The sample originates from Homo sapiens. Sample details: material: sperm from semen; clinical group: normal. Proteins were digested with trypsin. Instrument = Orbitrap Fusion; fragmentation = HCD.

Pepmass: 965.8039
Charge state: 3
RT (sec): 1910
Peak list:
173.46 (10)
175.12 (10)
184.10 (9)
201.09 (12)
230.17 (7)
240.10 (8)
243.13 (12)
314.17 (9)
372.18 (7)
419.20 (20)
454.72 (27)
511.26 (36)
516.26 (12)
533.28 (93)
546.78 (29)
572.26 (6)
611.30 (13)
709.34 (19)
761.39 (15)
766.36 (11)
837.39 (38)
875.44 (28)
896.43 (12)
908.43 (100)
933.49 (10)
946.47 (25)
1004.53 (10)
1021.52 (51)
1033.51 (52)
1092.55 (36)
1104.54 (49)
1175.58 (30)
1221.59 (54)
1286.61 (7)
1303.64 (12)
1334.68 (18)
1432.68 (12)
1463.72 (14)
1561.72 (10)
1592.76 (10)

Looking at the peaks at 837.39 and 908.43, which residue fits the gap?
The distance between the peaks is 71.04, which fits the residue mass of alanine (A), 71.04.

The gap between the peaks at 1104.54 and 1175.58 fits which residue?
Spacing 71.04 -> alanine (A), residue mass 71.04.

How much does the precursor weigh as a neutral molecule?
2894.390 Da; that is (m/z − 1.00728) times 3.

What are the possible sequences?
(tmt)-YSNDGAALAELEEQAASANK(succ)PNFR
Confidence: 90%

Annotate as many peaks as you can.
y1 = 175.12 | int(AE) = 201.09 | cleaved tag = 230.17 | int(EL) = 243.13 | int(LAE) = 314.17 | int(ELE) = 372.18 | y3-NH3 = 419.20 | y4-NH3 = 516.26 | y4 = 533.28 | b4 = 709.34 | y5 = 761.39 | b5 = 766.36 | b6 = 837.39 | y6 = 875.44 | b7 = 908.43 | y7 = 946.47 | b8 = 1021.52 | y8 = 1033.51 | b9 = 1092.55 | y9 = 1104.54 | y10 = 1175.58 | b10 = 1221.59 | y11-NH3 = 1286.61 | y11 = 1303.64 | b11 = 1334.68 | y12 = 1432.68 | b12 = 1463.72 | y13 = 1561.72 | b13 = 1592.76